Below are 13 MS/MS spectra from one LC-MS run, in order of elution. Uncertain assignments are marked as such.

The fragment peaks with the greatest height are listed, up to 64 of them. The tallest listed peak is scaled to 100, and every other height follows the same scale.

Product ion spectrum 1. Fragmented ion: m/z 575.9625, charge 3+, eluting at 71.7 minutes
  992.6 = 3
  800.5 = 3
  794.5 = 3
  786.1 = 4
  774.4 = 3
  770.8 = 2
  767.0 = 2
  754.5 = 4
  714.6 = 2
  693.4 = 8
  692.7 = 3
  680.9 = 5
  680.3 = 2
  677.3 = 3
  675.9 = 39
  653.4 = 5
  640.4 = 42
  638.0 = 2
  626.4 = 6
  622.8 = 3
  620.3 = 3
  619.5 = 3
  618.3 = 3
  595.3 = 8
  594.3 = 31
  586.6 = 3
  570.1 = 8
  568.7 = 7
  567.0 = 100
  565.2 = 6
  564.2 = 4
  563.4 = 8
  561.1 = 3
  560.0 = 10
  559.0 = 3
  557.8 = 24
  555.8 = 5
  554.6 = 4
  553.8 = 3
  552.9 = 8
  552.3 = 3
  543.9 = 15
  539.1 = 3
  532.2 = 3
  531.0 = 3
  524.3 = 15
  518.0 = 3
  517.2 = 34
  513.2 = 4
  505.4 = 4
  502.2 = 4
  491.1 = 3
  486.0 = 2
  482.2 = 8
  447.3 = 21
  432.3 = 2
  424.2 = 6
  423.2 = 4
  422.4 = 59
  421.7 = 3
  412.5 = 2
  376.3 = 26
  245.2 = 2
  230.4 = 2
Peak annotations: y1+ at 376.3, y2+ at 447.3, y3+ at 594.3, y4+ at 693.4, b4+ at 505.4, b9++ at 482.2, b10++ at 517.2, b11++ at 567.0, b12++ at 640.4, b13++ at 675.9, y13-H2O+++ at 524.3, b11-H2O++ at 557.8, y3+ M+1 at 595.3
Sequence: HETHGGEDVAVFAK(tmt) (confidence 99%)
Backbone bonds with an ion: 6 of 13

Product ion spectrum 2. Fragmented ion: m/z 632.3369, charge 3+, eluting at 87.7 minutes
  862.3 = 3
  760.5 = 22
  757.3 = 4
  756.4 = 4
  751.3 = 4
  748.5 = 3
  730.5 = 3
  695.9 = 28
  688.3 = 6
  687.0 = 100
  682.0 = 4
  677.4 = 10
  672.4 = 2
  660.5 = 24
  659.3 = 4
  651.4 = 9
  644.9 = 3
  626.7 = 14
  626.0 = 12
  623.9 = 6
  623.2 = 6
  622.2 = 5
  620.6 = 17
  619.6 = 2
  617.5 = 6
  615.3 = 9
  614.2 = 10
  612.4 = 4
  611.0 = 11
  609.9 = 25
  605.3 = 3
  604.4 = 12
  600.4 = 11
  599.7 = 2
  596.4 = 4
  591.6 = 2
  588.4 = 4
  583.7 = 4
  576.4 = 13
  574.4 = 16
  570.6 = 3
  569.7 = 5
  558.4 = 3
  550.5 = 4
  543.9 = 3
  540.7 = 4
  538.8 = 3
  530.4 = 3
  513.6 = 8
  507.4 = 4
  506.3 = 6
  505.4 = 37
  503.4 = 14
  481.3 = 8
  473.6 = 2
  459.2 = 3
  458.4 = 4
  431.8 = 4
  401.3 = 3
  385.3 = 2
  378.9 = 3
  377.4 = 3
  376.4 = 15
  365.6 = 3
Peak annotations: y1+ at 376.4, y2+ at 505.4, y3+ at 576.4, y4+ at 677.4, y5+ at 748.5, b9++ at 574.4, b10++ at 609.9, b12++ at 695.9, b11-H2O++ at 651.4, b12-H2O++ at 687.0, b11++ or y4-NH3+ at 660.5, parent-H2O+++ at 626.7, y1+ M+1 at 377.4, y2+ M+1 at 506.3
Sequence: (tmt)-ETTTEAVDAATAEK(tmt) (confidence 99%)
Backbone bonds with an ion: 5 of 13
From protein: Immunoglobulin G-binding protein G (spg, P06654)

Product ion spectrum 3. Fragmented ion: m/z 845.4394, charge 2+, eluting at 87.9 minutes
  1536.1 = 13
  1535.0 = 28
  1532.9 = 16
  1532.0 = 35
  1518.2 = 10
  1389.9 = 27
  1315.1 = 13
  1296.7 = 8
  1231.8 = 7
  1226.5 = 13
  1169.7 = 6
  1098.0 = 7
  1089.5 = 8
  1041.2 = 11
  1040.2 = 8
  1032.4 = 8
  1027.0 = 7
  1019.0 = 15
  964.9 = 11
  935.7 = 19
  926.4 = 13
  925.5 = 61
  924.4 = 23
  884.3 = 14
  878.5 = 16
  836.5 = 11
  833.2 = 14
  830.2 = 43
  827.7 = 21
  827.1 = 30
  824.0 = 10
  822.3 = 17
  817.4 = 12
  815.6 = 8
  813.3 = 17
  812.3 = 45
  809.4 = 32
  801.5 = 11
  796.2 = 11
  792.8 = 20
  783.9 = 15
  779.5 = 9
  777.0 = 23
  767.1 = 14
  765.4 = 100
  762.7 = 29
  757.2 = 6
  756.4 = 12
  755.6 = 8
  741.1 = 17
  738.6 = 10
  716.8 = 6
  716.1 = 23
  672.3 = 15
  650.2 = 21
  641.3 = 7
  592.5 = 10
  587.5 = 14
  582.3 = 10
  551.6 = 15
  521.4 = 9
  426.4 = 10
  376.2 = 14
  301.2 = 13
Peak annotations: y1+ at 376.2, y3+ at 592.5, y4+ at 755.6, y5+ at 812.3, y6+ at 925.5, y8+ at 1169.7, y9+ at 1226.5, y10+ at 1389.9, b1+ at 301.2, b3+ at 521.4, b4+ at 650.2, b5+ at 765.4, b6+ at 878.5, b7+ at 935.7, b10-H2O+ at 1296.7, parent-H2O++ at 836.5, y5+ M+1 at 813.3, y6+ M+1 at 926.4
Sequence: (tmt)-AYGEN(deam)IGYSEK(tmt) (confidence 99%)
Backbone bonds with an ion: 9 of 10
From protein: Sodium/potassium-transporting ATPase subunit beta-1 (Atp1b1, P14094)

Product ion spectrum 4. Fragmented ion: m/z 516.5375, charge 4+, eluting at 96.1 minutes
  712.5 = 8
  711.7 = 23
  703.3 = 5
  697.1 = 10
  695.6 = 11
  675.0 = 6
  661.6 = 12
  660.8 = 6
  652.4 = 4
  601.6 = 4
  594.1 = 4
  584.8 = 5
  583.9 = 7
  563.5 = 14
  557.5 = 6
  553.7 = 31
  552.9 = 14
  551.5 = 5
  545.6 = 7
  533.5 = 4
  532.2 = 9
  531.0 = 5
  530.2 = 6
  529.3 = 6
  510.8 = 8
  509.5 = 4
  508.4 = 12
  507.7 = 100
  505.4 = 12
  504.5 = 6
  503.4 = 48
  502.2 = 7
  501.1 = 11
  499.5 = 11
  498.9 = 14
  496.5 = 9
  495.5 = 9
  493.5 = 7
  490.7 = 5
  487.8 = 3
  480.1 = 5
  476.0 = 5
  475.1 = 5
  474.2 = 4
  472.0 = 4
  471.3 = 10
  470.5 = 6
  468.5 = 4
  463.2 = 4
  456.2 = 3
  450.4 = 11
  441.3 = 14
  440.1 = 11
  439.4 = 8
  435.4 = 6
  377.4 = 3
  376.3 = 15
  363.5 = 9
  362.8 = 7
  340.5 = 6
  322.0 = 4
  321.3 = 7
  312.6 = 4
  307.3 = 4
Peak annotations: y1+ at 376.3, y3+ at 532.2, y7++ at 503.4, y8++ at 552.9, y11++ at 711.7, y1+ M+1 at 377.4
Sequence: (tmt)-VNPTTSEVQPTM(ox)GVK(tmt) at M+1 (confidence 98%)
Backbone bonds with an ion: 5 of 14
From protein: Mitochondrial brown fat uncoupling protein 1 (Ucp1, P12242)

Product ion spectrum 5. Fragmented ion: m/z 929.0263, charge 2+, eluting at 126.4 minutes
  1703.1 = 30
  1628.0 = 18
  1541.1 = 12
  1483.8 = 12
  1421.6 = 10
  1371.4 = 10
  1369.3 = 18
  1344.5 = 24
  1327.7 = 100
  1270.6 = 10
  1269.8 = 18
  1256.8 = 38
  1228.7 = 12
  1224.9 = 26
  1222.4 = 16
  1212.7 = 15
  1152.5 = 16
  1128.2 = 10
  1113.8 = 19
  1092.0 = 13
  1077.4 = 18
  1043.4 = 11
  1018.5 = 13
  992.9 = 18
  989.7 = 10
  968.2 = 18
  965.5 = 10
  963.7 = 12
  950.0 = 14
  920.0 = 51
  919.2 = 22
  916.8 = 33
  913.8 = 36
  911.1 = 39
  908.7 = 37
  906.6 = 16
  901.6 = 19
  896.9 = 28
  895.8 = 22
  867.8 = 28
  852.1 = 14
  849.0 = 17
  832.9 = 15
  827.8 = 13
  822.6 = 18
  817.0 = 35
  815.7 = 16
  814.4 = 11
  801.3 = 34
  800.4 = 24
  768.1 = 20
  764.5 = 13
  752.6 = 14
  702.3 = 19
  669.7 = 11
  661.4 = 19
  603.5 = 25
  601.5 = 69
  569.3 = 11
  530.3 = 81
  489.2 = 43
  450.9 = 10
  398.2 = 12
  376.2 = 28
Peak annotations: y1+ at 376.2, y3+ at 530.3, y4+ at 601.5, y6+ at 814.4, y10+ at 1269.8, y12+ at 1483.8, y13+ at 1541.1, b3+ at 489.2, b5+ at 702.3, b6+ at 801.3, b8+ at 1043.4, b10+ at 1256.8, b11+ at 1327.7, parent-H2O++ at 920.0, y10+ M+1 at 1270.6
Sequence: (tmt)-SGDVNVEINVAPGK(tmt) (confidence 99%)
Backbone bonds with an ion: 10 of 13
From protein: Keratin, type I cytoskeletal 9 (KRT9, P35527)

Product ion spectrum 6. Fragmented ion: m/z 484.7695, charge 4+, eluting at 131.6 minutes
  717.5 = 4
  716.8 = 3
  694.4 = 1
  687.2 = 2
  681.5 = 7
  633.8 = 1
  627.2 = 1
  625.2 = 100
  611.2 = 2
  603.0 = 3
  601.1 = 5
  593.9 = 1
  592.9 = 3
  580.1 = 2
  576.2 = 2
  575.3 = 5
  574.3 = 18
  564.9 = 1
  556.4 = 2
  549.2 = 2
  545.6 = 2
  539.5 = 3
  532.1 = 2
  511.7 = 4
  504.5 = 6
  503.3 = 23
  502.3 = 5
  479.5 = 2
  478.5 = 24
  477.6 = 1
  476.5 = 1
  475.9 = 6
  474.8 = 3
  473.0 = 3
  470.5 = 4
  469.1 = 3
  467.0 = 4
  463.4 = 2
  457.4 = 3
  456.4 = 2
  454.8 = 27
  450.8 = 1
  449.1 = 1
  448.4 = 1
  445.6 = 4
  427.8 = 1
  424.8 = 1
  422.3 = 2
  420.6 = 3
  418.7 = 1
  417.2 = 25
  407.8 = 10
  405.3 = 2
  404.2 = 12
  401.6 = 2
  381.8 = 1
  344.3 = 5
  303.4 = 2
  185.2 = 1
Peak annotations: y3+ at 404.2, y4+ at 503.3, y5+ at 574.3, y10++ at 601.1, b8++ at 625.2, b8+++ at 417.2, b9++ at 681.5, b9+++ at 454.8, b10+++ at 478.5, y3+ M+1 at 405.3, y4+ M+1 at 504.5, y5+ M+1 at 575.3
Sequence: (tmt)-AFTWGRYHLAVTQR at M+1 (confidence 99%)
Backbone bonds with an ion: 5 of 13
From protein: Amine oxidase [copper-containing] 3 (Aoc3, O70423)

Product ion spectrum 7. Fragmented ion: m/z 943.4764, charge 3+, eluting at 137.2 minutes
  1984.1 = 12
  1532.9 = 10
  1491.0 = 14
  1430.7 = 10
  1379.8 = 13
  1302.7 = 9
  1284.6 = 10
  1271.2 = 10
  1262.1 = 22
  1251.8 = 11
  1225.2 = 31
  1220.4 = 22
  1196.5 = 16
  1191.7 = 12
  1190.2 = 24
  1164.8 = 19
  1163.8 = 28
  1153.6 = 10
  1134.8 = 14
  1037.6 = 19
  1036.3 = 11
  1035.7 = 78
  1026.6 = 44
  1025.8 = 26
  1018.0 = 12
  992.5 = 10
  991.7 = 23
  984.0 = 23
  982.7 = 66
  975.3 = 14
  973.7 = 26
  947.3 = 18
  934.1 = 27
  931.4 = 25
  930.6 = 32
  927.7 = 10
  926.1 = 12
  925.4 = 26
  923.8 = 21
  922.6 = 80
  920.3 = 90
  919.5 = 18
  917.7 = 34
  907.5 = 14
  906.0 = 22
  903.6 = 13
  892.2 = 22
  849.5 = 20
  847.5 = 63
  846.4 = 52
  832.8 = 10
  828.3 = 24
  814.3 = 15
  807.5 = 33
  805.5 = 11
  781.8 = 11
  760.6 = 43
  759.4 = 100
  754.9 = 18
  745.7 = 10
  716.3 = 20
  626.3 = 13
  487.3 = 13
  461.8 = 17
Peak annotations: y7+ at 759.4, y8+ at 846.4, y16++ at 832.8, b7+ at 922.6, b7++ at 461.8, b8+ at 1035.7, b9+ at 1163.8, b11+ at 1379.8, b12++ at 754.9, b17++ at 991.7, y4-NH3+ at 487.3, b6-H2O+ at 805.5, b17-H2O++ at 982.7, b21-H2O++ at 1153.6, b9+ M+1 at 1164.8
Sequence: (tmt)-SPPQALVLQSEEEGGTESPGTESLR at M+1 (confidence 90%)
Backbone bonds with an ion: 7 of 24
From protein: Transmembrane protein 79 (Tmem79, Q9D709)

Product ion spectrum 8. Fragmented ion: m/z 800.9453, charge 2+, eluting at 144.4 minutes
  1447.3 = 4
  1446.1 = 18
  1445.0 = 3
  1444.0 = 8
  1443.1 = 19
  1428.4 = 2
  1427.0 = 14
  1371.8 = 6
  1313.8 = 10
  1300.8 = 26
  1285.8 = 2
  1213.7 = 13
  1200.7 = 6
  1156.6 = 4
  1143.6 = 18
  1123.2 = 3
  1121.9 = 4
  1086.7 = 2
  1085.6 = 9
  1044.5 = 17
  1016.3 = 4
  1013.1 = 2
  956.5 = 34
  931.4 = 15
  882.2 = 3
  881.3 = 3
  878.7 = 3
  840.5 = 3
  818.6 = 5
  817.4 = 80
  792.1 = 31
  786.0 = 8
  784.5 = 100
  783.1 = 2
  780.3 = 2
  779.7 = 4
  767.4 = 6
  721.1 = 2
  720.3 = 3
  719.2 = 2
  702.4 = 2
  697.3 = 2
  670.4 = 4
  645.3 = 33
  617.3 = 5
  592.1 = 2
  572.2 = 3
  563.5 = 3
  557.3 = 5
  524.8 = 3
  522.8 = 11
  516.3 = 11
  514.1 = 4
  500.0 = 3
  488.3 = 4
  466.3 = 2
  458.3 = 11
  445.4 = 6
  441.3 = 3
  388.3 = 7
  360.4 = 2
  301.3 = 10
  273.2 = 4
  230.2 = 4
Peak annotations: y4+ at 458.3, y5+ at 557.3, y6+ at 670.4, y7+ at 784.5, y9+ at 956.5, y10+ at 1085.6, y11+ at 1156.6, y12+ at 1213.7, y13+ at 1300.8, b1+ at 301.3, b2+ at 388.3, b3+ at 445.4, b4+ at 516.3, b5+ at 645.3, b6+ at 702.4, b7+ at 817.4, b8+ at 931.4, b9+ at 1044.5, b10+ at 1143.6, b11+ at 1200.7, b12+ at 1313.8, b13+ at 1427.0, y4-NH3+ at 441.3, y7-NH3+ at 767.4, a1+ at 273.2, a2+ at 360.4, a4+ at 488.3, a5+ at 617.3, a12+ at 1285.8, parent-H2O++ at 792.1, y10+ M+1 at 1086.7
Sequence: (tmt)-ASGAEGN(deam)NIVGLLR (confidence 99%)
Backbone bonds with an ion: 13 of 13
From protein: Hexokinase-4 (Gck, P52792)

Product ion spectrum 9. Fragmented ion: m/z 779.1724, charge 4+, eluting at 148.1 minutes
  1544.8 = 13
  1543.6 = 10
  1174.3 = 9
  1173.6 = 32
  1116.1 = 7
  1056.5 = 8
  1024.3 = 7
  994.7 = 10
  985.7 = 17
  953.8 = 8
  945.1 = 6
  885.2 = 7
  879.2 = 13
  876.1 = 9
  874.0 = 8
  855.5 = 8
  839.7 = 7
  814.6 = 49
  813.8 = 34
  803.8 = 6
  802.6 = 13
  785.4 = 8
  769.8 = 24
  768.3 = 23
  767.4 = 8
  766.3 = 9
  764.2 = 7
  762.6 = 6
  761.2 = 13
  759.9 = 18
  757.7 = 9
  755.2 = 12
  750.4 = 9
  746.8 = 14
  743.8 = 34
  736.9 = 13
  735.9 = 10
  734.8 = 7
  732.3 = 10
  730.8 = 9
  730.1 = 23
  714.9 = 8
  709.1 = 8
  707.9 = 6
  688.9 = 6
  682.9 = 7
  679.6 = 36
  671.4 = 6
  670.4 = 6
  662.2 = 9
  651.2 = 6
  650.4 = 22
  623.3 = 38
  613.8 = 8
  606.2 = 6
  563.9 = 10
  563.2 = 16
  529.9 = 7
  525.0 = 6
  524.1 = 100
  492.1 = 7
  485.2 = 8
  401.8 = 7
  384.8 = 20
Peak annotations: y5+ at 768.3, y5++ at 384.8, y9++ at 736.9, y10++ at 785.4, y11++ at 813.8, b10++ at 679.6, b11++ at 743.8, b12+ at 1543.6, b16++ at 994.7, b17++ at 1173.6, y5-H2O+ at 750.4, b11-H2O++ at 734.8, b16-H2O++ at 985.7
Sequence: (tmt)-LQAADEEEELEGPPSYK(tmt)PPTPK(tmt) at M+1 (confidence 90%)
Backbone bonds with an ion: 6 of 21
From protein: Nectin-2 (Nectin2, P32507)

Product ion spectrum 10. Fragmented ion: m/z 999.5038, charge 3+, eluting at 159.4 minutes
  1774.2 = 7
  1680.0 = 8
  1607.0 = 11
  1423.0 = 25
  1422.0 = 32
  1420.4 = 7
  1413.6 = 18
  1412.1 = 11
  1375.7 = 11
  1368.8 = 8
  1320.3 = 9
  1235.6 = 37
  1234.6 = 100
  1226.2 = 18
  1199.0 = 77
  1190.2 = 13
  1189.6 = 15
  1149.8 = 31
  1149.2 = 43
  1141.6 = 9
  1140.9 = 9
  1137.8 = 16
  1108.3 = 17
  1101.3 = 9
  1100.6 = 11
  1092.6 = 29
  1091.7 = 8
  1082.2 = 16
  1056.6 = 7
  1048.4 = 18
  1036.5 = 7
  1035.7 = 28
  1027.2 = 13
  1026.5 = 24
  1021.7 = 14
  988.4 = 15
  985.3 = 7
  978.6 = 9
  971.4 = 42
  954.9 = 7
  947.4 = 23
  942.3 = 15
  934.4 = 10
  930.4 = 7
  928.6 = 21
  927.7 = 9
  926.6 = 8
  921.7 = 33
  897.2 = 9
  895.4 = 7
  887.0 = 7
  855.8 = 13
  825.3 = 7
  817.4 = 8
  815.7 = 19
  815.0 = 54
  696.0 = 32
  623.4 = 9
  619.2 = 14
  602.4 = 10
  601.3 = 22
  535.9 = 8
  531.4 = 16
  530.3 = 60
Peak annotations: y3+ at 530.3, y4+ at 601.3, y8+ at 1056.6, y11+ at 1368.8, y14++ at 825.3, y19++ at 1082.2, b3+ at 619.2, b6+ at 947.4, b7+ at 1048.4, b13++ at 815.0, b15++ at 921.7, b16++ at 971.4, b17++ at 1035.7, b19++ at 1149.2, b20++ at 1199.0, b21++ at 1234.6, b6-NH3+ at 930.4, b17-H2O++ at 1026.5, b5-NH3+ or y14-NH3++ at 817.4, y21++ or b20-H2O++ at 1189.6, y3+ M+1 at 531.4, y4+ M+1 at 602.4
Sequence: (tmt)-EEMSQLTGQNSGDVNVEINVAPGK(tmt), carrying a sodium ion in place of a proton (+21.982 Da) at an undetermined site (confidence 40%); alternatively another sequence or form (confidence 60%)

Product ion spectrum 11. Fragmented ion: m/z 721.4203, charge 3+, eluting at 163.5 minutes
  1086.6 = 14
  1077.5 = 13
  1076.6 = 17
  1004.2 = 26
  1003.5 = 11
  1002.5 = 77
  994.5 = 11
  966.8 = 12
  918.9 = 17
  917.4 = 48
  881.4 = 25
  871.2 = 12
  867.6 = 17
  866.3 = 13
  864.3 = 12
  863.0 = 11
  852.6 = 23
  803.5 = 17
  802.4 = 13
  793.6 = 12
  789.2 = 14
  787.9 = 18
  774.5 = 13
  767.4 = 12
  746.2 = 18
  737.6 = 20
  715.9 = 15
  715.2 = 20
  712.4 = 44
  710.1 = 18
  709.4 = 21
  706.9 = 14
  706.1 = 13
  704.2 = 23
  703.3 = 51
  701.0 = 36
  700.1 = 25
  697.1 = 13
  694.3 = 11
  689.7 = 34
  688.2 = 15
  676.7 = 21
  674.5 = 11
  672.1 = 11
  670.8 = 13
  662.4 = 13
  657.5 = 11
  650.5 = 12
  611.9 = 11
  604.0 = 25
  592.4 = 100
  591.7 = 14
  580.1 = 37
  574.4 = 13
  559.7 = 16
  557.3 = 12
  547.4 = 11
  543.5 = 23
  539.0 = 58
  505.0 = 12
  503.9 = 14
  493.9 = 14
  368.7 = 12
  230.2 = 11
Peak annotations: y5+ at 557.3, y13++ at 650.5, b6++ at 503.9, b8++ at 604.0, b10++ at 689.7, b13++ at 852.6, b3-NH3+ at 774.5, b11-H2O++ at 737.6, parent-H2O+++ at 715.2
Sequence: (tmt)-GFK(tmt)ASGAEGNNIVGLLR at M+1 (confidence 95%)
Backbone bonds with an ion: 6 of 16
From protein: Hexokinase-4 (Gck, P52792)

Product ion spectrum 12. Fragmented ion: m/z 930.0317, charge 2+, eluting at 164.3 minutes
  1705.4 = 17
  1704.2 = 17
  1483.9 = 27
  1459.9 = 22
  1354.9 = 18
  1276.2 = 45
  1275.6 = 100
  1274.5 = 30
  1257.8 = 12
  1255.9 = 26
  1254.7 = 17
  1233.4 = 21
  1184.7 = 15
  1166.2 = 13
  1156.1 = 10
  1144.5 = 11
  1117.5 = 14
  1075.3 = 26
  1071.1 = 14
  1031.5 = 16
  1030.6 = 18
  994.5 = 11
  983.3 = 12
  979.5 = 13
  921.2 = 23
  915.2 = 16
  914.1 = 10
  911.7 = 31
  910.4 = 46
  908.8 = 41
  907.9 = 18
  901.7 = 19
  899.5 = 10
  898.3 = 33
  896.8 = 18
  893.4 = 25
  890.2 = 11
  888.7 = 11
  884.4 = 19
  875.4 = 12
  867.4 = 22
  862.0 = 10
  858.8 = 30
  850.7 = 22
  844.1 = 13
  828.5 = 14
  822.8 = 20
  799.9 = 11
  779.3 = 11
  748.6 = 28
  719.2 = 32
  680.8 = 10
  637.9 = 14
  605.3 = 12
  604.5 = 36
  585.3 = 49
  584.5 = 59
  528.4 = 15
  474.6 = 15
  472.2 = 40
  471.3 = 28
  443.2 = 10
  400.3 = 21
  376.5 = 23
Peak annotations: y1+ at 376.5, y3+ at 604.5, y4+ at 719.2, y6++ at 474.6, y9+ at 1274.5, y9++ at 637.9, b2+ at 400.3, b3+ at 471.3, b4+ at 584.5, b10+ at 1254.7, y7-H2O+ at 1030.6, a3+ at 443.2, y3+ M+1 at 605.3
Sequence: (tmt)-GIALPETVEDVEK(tmt) at M+1 (confidence 98%)
Backbone bonds with an ion: 7 of 12
From protein: Solute carrier family 22 member 3 (Slc22a3, Q9WTW5)

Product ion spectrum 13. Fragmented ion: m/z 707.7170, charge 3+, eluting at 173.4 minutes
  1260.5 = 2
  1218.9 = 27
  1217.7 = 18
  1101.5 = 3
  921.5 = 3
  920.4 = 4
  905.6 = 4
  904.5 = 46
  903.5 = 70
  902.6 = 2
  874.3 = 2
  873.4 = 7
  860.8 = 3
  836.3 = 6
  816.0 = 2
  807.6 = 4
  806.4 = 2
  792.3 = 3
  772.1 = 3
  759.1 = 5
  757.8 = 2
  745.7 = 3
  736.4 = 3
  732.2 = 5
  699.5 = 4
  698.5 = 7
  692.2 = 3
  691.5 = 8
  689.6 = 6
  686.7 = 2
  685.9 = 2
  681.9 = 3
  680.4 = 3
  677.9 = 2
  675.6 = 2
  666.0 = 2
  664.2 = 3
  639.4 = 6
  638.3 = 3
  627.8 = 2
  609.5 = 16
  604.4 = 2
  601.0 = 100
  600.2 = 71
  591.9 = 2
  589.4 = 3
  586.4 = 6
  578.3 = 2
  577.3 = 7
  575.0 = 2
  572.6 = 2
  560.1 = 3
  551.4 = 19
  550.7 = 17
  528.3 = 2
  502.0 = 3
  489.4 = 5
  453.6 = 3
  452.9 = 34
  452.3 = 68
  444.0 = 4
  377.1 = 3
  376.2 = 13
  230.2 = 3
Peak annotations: y1+ at 376.2, y2+ at 489.4, y3+ at 604.4, y4+ at 691.5, y5+ at 806.4, y6+ at 903.5, y6++ at 452.3, y7++ at 502.0, y9++ at 601.0, b3+ at 577.3, b6+ at 920.4, b9+ at 1217.7, b9++ at 609.5, y3-H2O+ at 586.4, b8-H2O++ at 550.7, y1+ M+1 at 377.1, b3+ M+1 at 578.3, y6+ M+1 at 904.5, b6+ M+1 at 921.5
Sequence: (tmt)-IYAMPDPTVPDSDIK(tmt) at M+1 (confidence 99%)
Backbone bonds with an ion: 9 of 14
From protein: Estrogen-related receptor gamma (Esrrg, P62509)

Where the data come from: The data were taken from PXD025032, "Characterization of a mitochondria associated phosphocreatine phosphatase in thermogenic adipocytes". Organism of origin: Mus musculus. Proteins were digested with trypsin. Run on Orbitrap Fusion Lumos, fragmented with CID. Fragments were measured at unit resolution, so match them within 0.5 m/z.